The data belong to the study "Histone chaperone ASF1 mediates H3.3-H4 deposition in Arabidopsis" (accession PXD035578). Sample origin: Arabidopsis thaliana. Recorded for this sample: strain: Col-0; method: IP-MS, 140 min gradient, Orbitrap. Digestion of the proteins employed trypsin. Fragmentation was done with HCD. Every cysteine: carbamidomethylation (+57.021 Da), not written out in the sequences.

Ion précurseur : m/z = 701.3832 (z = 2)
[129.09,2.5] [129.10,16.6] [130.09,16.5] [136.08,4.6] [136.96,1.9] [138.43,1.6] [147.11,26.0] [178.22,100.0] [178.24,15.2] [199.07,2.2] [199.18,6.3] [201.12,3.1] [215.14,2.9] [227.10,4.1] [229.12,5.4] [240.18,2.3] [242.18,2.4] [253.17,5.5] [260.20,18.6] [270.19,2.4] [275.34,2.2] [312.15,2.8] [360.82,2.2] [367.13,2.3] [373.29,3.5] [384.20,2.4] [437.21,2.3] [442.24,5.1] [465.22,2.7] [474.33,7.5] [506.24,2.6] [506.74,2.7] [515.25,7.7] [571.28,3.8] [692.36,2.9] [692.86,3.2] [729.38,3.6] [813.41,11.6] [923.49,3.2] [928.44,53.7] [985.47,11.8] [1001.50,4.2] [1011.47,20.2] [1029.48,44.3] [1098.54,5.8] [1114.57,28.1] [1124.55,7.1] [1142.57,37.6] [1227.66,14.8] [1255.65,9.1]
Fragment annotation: y1-H2O 129.10; y1-NH3 130.09; y1 147.11; internal-LD-CO 201.12; internal-TL 215.14; internal-LD 229.12; y2-H2O 242.18; b2-NH3 253.17; y2 260.20; b2 270.19; y3 373.29; b4 442.24; y4 474.33; b9-H2O++ 506.24; b9-H2O++ isotope 506.74; b9++ 515.25; b5 571.28; prec-NH3++ 692.86; b7 813.41; b8 928.44; b9-H2O 1011.47; b9 1029.48; y10-H2O 1114.57; b10-H2O 1124.55; b10 1142.57; a11 1227.66; b11 1255.65
First choice: IRGDEELDTLIK
Confidence: 99%
Chemical formula: C60H104N16O22; Monoisotopic mass: 1400.7511 Da; Mass error: +0.5 ppm; Share of listed intensity explained: 66%; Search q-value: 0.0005; Neutral mass: 1400.752 Da; Peptide ends: one end was not made by the enzyme